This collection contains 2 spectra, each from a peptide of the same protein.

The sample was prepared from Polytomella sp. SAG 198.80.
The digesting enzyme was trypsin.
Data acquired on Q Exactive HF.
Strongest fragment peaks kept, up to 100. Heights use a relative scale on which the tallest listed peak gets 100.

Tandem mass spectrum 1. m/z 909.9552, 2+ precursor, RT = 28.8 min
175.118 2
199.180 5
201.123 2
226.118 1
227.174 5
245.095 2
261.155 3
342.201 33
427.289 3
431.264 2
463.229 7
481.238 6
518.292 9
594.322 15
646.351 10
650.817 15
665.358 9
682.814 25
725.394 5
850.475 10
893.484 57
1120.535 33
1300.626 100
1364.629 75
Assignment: LIDIPM(+15.99)SNC(+57.02)IQSGINK
Assignment confidence: 99%
Lower-ranked matches: none close
Peak identities:
* 199.180 = a2+
* 227.174 = b2+
* 245.095 = PM(+15.99) internal
* 261.155 = y2+
* 342.201 = b3+
* 431.264 = y4+
* 518.292 = y5+
* 646.351 = y6+
* 650.817 = y12-CH4SO++
* 682.814 = y12++
* 1120.535 = y10+
* 1300.626 = y12-CH4SO+
* 1364.629 = y12+

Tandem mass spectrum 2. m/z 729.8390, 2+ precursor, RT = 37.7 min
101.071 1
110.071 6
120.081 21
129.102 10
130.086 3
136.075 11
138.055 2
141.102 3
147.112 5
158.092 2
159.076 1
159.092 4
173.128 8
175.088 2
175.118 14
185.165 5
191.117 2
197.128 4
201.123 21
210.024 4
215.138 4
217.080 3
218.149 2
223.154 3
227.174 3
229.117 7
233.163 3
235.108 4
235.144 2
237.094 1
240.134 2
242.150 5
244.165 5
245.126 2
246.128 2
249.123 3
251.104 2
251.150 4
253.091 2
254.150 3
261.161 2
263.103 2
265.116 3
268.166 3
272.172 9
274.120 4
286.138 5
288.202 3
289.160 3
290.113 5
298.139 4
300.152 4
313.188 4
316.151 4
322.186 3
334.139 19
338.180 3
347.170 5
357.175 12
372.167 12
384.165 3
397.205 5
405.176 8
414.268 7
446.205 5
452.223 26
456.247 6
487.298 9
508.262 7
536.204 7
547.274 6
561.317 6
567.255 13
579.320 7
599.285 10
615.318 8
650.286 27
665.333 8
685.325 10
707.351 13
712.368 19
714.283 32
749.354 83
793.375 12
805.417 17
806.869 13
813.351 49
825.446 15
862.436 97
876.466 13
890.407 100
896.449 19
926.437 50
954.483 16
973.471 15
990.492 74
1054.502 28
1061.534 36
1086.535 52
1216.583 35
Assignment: ADFAQLVM(+15.99)DYNR
Assignment confidence: 99%
Lower-ranked matches: none close
Peak identities:
* 101.071 = Q immonium
* 120.081 = F immonium
* 136.075 = Y immonium
* 158.092 = y1-NH3+
* 159.076 = a2+
* 175.118 = y1+
* 289.160 = y2+
* 313.188 = AQL internal
* 334.139 = b3+
* 347.170 = FAQ internal
* 405.176 = b4+
* 452.223 = y3+
* 567.255 = y4+
* 650.286 = y5-CH4SO+
* 714.283 = y5+
* 749.354 = y6-CH4SO+
* 813.351 = y6+
* 862.436 = y7-CH4SO+
* 926.437 = y7+
* 990.492 = y8-CH4SO+
* 1054.502 = y8+
* 1061.534 = y9-CH4SO+

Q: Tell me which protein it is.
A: glucose-1-phosphate adenylyltransferase (PPAR00522_LOCUS6179, A0A6U0V060, Polytomella parva).

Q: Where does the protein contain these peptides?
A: LIDIPMSNCIQSGINK (118-133), ADFAQLVMDYNR (221-232).

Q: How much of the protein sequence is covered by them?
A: 28 out of 545 residues (5%).